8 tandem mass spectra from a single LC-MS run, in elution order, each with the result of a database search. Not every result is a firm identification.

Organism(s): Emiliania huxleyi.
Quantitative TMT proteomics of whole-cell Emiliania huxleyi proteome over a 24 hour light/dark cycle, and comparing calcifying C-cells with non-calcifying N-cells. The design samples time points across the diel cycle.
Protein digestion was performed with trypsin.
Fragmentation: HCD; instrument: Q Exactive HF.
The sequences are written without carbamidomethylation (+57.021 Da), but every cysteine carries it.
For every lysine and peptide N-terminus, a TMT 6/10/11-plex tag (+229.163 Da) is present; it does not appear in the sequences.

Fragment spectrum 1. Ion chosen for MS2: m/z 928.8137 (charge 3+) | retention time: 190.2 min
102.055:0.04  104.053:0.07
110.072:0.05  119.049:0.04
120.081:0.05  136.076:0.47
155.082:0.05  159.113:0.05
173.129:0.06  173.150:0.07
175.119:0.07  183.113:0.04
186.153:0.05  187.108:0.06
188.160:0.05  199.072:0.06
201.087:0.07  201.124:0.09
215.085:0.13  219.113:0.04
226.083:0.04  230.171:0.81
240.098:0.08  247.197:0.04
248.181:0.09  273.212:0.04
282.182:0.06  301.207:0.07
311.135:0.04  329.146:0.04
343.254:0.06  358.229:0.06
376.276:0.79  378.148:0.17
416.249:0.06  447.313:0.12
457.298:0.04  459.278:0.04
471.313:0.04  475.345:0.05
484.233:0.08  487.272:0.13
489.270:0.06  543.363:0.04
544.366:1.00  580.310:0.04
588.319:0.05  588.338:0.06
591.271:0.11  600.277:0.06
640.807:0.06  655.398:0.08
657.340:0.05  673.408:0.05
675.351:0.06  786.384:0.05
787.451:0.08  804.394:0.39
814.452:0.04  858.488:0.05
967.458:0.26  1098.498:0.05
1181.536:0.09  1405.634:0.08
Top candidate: AGETSEYMTVISVAEQANEPAK via the M+1 peak - confident
Monoisotopic mass: 2782.4101 Da; Cleavages seen: 14 of 21
Marked peaks:
- 102.055: imm(E)
- 104.053: imm(M)
- 136.076: imm(Y)
- 159.113: int(SV-CO)
- 173.129: int(TV-CO)
- 183.113: int(TV-H2O)
- 187.108: int(SV)
- 201.087: int(AE)
- 201.124: int(TV)
- 230.171: whole tag
- 273.212: a1
- 301.207: b1
- 311.135: int(AEQ-H2O)
- 329.146: int(AEQ)
- 358.229: b2
- 376.276: y1
- 447.313: y2
- 459.278: a3
- 487.272: b3
- 544.366: y3
- 588.319: b4
- 655.398: y4-H2O
- 657.340: b5-H2O
- 673.408: y4
- 675.351: b5
- 786.384: b6-H2O
- 787.451: y5
- 804.394: b6
- 858.488: y6
- 967.458: b7
- 1098.498: b8
- 1181.536: b9-H2O

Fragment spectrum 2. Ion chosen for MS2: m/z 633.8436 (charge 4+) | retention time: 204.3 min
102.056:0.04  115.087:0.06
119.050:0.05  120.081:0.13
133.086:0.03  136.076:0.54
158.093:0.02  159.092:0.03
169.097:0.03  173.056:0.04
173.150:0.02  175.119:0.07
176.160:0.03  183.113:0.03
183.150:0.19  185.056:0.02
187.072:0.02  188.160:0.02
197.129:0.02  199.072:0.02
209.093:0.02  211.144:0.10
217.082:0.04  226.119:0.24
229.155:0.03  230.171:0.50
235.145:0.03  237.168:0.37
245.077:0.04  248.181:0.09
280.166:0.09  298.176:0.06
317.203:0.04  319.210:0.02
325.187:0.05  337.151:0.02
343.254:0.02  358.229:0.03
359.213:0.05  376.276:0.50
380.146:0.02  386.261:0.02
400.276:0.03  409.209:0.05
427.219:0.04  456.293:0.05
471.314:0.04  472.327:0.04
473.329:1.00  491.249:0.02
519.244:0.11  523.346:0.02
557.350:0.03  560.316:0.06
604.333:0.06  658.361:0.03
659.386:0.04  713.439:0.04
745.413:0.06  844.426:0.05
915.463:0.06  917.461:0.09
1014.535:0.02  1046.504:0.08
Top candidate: ECLLGDEPQVPLSEYVPK via the M+1 peak - likely
Marked peaks:
- 102.056: imm(E)
- 136.076: imm(Y)
- 173.056: int(GD)
- 183.150: int(PL-CO)
- 197.129: int(VP)
- 199.072: int(SE-H2O)
- 211.144: int(PL)
- 217.082: int(SE)
- 226.119: int(PQ)
- 230.171: whole tag
- 237.168: y2 2+
- 245.077: int(DE)
- 280.166: int(PLS-H2O)
- 298.176: int(PLS)
- 325.187: int(PQV)
- 359.213: b1
- 376.276: y1
- 380.146: int(SEY)
- 427.219: int(PLSE)
- 473.329: y2
- 491.249: a2
- 519.244: b2
- 604.333: a3
- 745.413: b4
- 917.461: b6
- 1046.504: b7

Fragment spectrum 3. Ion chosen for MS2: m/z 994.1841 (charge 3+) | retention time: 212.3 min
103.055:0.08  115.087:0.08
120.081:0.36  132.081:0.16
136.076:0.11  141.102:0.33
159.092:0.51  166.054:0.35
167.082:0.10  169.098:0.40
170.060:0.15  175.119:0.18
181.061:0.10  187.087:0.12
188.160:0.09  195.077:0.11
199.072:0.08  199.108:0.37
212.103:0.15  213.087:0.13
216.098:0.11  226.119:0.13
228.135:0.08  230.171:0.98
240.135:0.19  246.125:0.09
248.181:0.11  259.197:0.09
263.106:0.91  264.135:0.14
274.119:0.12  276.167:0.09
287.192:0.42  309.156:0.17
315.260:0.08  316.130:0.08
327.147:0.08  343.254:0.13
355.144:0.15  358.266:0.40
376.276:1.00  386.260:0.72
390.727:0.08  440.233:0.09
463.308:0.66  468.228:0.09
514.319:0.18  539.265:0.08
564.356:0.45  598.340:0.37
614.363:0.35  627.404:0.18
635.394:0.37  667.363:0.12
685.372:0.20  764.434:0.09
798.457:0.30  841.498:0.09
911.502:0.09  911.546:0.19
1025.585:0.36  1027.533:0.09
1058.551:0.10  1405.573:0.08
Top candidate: GVPDSLLNPAASWESQADFEATSK via the M+2 peak - confident
Monoisotopic mass: 2977.5075 Da; Cleavages seen: 13 of 23
Marked peaks:
- 120.081: imm(F)
- 141.102: int(PA-CO)
- 159.092: imm(W)
- 169.098: int(PA)
- 212.103: int(NP)
- 213.087: int(PD)
- 216.098: int(SQ)
- 228.135: int(LN)
- 230.171: whole tag
- 240.135: int(PAA)
- 246.125: int(SW-CO)
- 259.197: a1
- 274.119: int(SW)
- 287.192: b1
- 316.130: int(WE)
- 358.266: a2
- 376.276: y1
- 386.260: b2
- 463.308: y2
- 564.356: y3
- 598.340: b4
- 635.394: y4
- 667.363: b5-H2O
- 685.372: b5
- 764.434: y5
- 798.457: b6
- 911.502: y6
- 911.546: b7
- 1025.585: b8

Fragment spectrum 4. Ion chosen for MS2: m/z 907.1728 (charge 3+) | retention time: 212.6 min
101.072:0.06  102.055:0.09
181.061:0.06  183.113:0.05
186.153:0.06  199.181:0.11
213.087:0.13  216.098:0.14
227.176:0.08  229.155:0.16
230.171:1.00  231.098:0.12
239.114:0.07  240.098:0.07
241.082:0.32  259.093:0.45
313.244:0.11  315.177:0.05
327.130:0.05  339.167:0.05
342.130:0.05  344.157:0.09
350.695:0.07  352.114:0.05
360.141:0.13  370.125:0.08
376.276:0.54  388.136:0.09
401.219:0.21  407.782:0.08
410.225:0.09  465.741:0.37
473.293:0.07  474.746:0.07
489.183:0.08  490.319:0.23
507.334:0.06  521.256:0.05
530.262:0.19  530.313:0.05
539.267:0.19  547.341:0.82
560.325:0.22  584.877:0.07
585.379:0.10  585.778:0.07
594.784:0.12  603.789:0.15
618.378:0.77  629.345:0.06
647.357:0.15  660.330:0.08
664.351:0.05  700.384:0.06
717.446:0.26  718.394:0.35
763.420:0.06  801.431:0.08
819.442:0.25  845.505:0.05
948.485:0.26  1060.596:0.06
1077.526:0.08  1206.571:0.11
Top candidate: TTQSATEEELLLISQQVAGNK via the M+1 peak - confident
Monoisotopic mass: 2717.4853 Da; Cleavages seen: 14 of 20
Marked peaks:
- 101.072: imm(Q)
- 102.055: imm(E)
- 199.181: int(LL-CO)
- 213.087: int(TE-H2O)
- 216.098: int(QS)
- 227.176: int(LL)
- 230.171: whole tag
- 231.098: int(TE)
- 241.082: int(EE-H2O)
- 259.093: int(EE)
- 342.130: int(TEE-H2O)
- 344.157: int(SQQ)
- 360.141: int(TEE)
- 370.125: int(EEE-H2O)
- 376.276: y1
- 388.136: int(EEE)
- 473.293: y2-NH3
- 489.183: int(TEEE)
- 490.319: y2
- 530.313: y3-NH3
- 547.341: y3
- 560.325: b3
- 618.378: y4
- 629.345: b4-H2O
- 647.357: b4
- 700.384: b5-H2O
- 717.446: y5
- 718.394: b5
- 801.431: b6-H2O
- 819.442: b6
- 845.505: y6
- 948.485: b7
- 1060.596: y8
- 1077.526: b8
- 1206.571: b9

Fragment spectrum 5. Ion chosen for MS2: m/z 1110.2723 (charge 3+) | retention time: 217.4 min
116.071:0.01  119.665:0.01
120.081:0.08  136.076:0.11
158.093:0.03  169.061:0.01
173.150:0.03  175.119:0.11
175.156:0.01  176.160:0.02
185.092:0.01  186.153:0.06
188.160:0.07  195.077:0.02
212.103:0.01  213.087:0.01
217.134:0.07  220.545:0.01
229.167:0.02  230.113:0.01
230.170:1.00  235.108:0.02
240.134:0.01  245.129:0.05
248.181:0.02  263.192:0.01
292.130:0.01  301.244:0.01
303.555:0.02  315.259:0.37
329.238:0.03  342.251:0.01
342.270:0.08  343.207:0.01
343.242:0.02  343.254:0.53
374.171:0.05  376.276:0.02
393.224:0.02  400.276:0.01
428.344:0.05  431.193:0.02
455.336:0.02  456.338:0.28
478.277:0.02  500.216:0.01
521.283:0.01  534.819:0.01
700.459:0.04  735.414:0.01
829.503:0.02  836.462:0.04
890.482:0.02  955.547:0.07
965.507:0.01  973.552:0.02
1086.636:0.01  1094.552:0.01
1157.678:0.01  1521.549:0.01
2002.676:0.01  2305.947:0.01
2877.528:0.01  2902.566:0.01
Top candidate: ILPFEGSLAYQTPTEKEETTLQAFR via the M+1 peak - confident
Monoisotopic mass: 3326.7804 Da; Cleavages seen: 14 of 24
Marked peaks:
- 120.081: imm(F)
- 136.076: imm(Y)
- 158.093: y1-NH3
- 175.119: y1
- 212.103: int(QT-H2O)
- 217.134: int(PF-CO)
- 230.113: int(QT)
- 230.170: whole tag
- 235.108: int(AY)
- 245.129: int(PF)
- 292.130: int(YQ)
- 315.259: a1
- 343.254: b1
- 374.171: int(PFE)
- 393.224: y3
- 428.344: a2
- 431.193: int(PFEG)
- 456.338: b2
- 521.283: y4
- 700.459: b4
- 735.414: y6
- 829.503: b5
- 836.462: y7
- 955.547: b7-H2O
- 965.507: y8
- 973.552: b7
- 1086.636: b8
- 1094.552: y9
- 1157.678: b9

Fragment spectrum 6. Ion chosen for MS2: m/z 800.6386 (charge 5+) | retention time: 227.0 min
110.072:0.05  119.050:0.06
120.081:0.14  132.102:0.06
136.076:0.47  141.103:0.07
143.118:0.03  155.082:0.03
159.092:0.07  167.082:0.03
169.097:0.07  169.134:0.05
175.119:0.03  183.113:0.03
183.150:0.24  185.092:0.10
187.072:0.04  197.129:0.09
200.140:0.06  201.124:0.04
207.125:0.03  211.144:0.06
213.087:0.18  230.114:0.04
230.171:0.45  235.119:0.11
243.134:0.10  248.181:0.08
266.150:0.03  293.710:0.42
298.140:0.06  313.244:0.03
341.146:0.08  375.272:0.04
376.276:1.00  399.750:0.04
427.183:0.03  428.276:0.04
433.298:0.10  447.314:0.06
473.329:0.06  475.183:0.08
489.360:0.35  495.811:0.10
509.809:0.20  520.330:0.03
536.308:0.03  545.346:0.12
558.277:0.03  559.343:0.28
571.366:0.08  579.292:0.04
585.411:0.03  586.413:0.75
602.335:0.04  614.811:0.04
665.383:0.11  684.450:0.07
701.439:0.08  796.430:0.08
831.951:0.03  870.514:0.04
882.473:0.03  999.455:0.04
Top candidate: GGKPGYVPDFDATPDQLPHWVGLNLYDPLK via the M+2 peak - probable
Monoisotopic mass: 3996.1394 Da; Cleavages seen: 11 of 29
Marked peaks:
- 110.072: imm(H)
- 120.081: imm(F)
- 136.076: imm(Y)
- 155.082: int(PG)
- 159.092: imm(W)
- 169.134: int(VP-CO)
- 183.150: int(LP-CO)
- 185.092: int(PD-CO)
- 187.072: int(DA)
- 197.129: int(VP)
- 207.125: int(PH-CO)
- 211.144: int(LP)
- 213.087: int(PD)
- 230.171: whole tag
- 235.119: int(PH)
- 293.710: y3 2+
- 341.146: int(PDQ)
- 376.276: y1
- 428.276: b5 2+
- 475.183: int(PDFD)
- 489.360: y2
- 509.809: b6 2+
- 559.343: b7 2+
- 586.413: y3
- 665.383: b9 2+
- 684.450: b3-NH3
- 701.439: y4
- 796.430: b11 2+
- 831.951: b12 2+
- 882.473: b13 2+

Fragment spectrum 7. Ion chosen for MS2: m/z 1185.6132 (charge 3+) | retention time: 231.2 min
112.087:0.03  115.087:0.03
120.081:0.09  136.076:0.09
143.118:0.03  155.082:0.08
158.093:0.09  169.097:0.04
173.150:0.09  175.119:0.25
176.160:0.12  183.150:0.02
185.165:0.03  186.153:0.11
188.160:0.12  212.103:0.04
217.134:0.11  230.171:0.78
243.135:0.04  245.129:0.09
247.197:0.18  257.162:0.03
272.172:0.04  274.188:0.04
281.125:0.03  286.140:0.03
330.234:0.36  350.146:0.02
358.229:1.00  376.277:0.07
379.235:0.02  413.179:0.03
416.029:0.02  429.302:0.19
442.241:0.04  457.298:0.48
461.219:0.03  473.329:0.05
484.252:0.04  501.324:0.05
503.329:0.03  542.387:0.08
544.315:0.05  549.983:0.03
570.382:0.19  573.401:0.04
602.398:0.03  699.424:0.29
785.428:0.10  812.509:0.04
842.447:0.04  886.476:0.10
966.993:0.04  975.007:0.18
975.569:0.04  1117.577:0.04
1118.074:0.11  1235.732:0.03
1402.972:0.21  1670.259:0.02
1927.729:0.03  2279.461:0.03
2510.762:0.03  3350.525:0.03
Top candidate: QVIELYTEDGLDRPFFCILETPGSGNVVR via the M+1 peak - probable
Monoisotopic mass: 3552.8126 Da; Cleavages seen: 13 of 28
Marked peaks:
- 112.087: imm(R-NH3)
- 120.081: imm(F)
- 136.076: imm(Y)
- 155.082: int(PG)
- 158.093: y1-NH3
- 175.119: y1
- 217.134: int(PF-CO)
- 230.171: whole tag
- 243.135: int(IE)
- 245.129: int(PF)
- 257.162: y2-NH3
- 274.188: y2
- 286.140: int(DGL)
- 330.234: a1
- 358.229: b1
- 413.179: int(PGSGN)
- 429.302: a2
- 442.241: int(GLDR)
- 457.298: b2
- 542.387: a3
- 544.315: y5
- 570.382: b3
- 699.424: b4
- 785.428: y8
- 812.509: b5
- 886.476: y9
- 975.007: y17 2+
- 975.569: b6
- 1117.577: y20 2+
- 1118.074: y20 2+ iso1

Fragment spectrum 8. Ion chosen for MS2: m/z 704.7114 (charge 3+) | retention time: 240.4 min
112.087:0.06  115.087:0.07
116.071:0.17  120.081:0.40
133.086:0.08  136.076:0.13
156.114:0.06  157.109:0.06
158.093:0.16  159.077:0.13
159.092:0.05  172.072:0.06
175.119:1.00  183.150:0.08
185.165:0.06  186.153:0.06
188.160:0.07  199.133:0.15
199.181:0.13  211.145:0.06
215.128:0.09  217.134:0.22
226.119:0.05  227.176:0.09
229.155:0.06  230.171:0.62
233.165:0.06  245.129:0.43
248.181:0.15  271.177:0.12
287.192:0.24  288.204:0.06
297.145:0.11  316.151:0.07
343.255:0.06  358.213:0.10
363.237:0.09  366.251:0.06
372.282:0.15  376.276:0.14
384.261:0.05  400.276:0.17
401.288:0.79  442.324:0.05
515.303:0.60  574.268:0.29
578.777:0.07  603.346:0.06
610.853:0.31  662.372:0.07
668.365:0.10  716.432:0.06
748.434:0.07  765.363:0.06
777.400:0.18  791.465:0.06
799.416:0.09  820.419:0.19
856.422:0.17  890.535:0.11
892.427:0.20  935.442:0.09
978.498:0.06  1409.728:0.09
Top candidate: no confident match